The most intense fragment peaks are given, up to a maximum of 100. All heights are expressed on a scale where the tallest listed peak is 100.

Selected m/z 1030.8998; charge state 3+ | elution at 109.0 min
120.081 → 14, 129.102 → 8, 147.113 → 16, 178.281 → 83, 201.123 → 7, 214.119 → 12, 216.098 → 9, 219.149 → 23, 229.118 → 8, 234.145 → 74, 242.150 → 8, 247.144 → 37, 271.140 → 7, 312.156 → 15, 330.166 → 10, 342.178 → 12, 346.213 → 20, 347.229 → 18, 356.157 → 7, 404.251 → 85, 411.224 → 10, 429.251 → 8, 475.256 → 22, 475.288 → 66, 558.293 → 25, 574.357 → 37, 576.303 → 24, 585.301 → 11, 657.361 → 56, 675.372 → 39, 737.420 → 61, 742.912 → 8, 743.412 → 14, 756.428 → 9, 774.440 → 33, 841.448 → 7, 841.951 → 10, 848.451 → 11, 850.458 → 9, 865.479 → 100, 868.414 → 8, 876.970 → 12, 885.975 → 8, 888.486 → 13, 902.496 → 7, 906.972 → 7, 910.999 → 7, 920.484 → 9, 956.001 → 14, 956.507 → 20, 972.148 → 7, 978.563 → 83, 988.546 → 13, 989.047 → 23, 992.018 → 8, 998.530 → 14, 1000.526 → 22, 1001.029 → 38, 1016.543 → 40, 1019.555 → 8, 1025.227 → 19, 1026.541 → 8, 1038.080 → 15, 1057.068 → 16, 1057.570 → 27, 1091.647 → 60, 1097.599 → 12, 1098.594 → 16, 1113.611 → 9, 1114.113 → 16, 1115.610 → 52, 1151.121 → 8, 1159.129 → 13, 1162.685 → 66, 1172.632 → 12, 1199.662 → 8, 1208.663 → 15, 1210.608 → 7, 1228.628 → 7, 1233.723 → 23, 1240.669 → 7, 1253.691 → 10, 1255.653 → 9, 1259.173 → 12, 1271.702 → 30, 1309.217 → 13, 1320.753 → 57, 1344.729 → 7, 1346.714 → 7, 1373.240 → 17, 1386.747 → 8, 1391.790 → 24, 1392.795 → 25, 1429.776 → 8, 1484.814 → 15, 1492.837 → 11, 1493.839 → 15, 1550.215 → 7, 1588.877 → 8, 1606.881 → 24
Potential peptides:
#1 FVVETVVNQVGVNVNTASAALLQYVAGLSK, 0.99
Mods: none
Chemical formula: C139H228N36O43
Mass error: +0.5 ppm
Bonds covered: 27 of 29
Protein: Uncharacterized protein YdcI (ydcI, O31489)
Position in protein: 480-509
Species: Bacillus subtilis
Order taken from the database: F1-V2, N13-V14
Peak labels: 120.081 -> immonium F, 129.102 -> y(1)-18, 147.113 -> y(1), 201.123 -> int. TV, 214.119 -> int. VN, 216.098 -> int. NT, 219.149 -> a(2), 229.118 -> int. VE, 234.145 -> y(2), 242.150 -> int. LQ, 247.144 -> b(2), 271.140 -> int. GVN, 312.156 -> int. VET-18, 330.166 -> int. VET, 342.178 -> int. VNQ, 346.213 -> b(3), 347.229 -> y(3), 404.251 -> y(4), 475.256 -> b(4), 475.288 -> y(5), 558.293 -> b(5)-18, 574.357 -> y(6), 576.303 -> b(5), 657.361 -> b(6)-18, 675.372 -> b(6), 737.420 -> y(7), 756.428 -> b(7)-18, 774.440 -> b(7), 848.451 -> y(8)-17, 865.479 -> y(8), 888.486 -> b(8), 978.563 -> y(9), 988.546 -> y(20)^2+, 989.047 -> y(20)^2+ isotope, 998.530 -> b(9)-18, 1016.543 -> b(9), 1025.227 -> prec-17^3+, 1038.080 -> y(21)^2+, 1091.647 -> y(10), 1097.599 -> b(10)-18, 1098.594 -> b(10)-17, 1115.610 -> b(10), 1159.129 -> y(23)^2+, 1162.685 -> y(11), 1172.632 -> b(11), 1199.662 -> y(24)-18^2+, 1208.663 -> y(24)^2+, 1233.723 -> y(12), 1253.691 -> b(12)-18, 1271.702 -> b(12), 1320.753 -> y(13), 1373.240 -> y(27)^2+, 1391.790 -> y(14), 1392.795 -> y(14) isotope, 1484.814 -> b(14), 1492.837 -> y(15), 1493.839 -> y(15) isotope, 1588.877 -> y(16)-18, 1606.881 -> y(16)

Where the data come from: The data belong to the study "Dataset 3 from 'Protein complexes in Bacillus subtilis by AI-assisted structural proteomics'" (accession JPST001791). This sample is of Bacillus subtilis subsp. subtilis str. 168 origin. Experimental condition: strain: 168; material: cells, soluble proteome; treatment: in-cell crosslinking with DSSO; extract: crosslinked peptides enriched by cation exchange and size exclusion chromatography. The protease here was trypsin. Source instrument: Orbitrap Fusion Lumos.